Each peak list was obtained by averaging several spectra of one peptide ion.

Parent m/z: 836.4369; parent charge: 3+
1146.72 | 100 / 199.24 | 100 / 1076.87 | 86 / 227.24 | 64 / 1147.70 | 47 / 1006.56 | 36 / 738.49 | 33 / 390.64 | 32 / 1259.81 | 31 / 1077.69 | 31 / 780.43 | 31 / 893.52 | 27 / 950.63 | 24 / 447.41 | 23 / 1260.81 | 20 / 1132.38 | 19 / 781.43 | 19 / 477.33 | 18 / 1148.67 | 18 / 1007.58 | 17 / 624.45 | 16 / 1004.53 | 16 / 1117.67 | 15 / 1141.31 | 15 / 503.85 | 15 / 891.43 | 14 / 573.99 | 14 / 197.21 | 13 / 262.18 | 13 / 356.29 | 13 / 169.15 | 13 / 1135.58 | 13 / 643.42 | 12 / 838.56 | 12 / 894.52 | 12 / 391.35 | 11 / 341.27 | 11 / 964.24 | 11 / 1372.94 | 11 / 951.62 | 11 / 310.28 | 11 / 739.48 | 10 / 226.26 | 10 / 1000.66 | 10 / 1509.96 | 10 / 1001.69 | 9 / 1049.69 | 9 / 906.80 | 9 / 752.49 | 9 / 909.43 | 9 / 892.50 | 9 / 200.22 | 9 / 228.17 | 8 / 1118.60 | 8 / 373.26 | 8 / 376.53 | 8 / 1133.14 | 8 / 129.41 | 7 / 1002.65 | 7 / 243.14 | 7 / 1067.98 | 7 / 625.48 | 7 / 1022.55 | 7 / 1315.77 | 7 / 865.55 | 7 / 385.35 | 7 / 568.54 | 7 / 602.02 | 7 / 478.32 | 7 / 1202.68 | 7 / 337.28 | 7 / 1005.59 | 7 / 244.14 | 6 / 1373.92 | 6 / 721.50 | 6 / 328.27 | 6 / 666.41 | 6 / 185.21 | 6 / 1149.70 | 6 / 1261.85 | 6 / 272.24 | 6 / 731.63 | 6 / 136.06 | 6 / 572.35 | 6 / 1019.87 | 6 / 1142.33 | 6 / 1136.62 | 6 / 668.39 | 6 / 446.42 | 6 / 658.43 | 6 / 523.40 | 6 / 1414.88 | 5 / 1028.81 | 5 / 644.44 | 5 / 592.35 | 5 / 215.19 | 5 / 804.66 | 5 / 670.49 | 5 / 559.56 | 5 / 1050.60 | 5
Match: LLEPQDC[Carbamidomethyl]AAHILPVIVNFSQDK [0.99]
PTMs: carbamidomethylation on C7
Calculated monoisotopic mass: 2506.2890 Da
Share of listed intensity explained: 55%
Residues the ladder does not order: P4-Q5, C7-A9, I15-V16, S19-Q20, D21-K22
Assigned peaks:
  199.24 a2
  227.24 b2
  262.18 y2
  328.27 a3
  356.29 b3
  373.26 y3-NH3
  477.33 y4
  478.32 y4 isotope
  568.54 b10^2
  573.99 y10^2
  624.45 y5
  625.48 y5 isotope
  643.42 y17^3
  738.49 y6
  739.48 y6 isotope
  838.56 b7-H2O
  906.80 y16^2
  909.43 b8-H2O
  950.63 y8
  951.62 y8 isotope
  964.24 y17^2
  1049.69 y9
  1050.60 y9 isotope
  1076.87 y19^2
  1117.67 b10-H2O
  1132.38 y20-H2O^2
  1135.58 b10
  1136.62 b10 isotope
  1141.31 y20^2
  1146.72 y10
  1147.70 y10 isotope
  1259.81 y11
  1260.81 y11 isotope
  1372.94 y12
  1373.92 y12 isotope
  1509.96 y13

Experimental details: The sample is from Zea mays. The method of fragmentation was HCD. The fragment scans are low resolution (about ±0.5 m/z).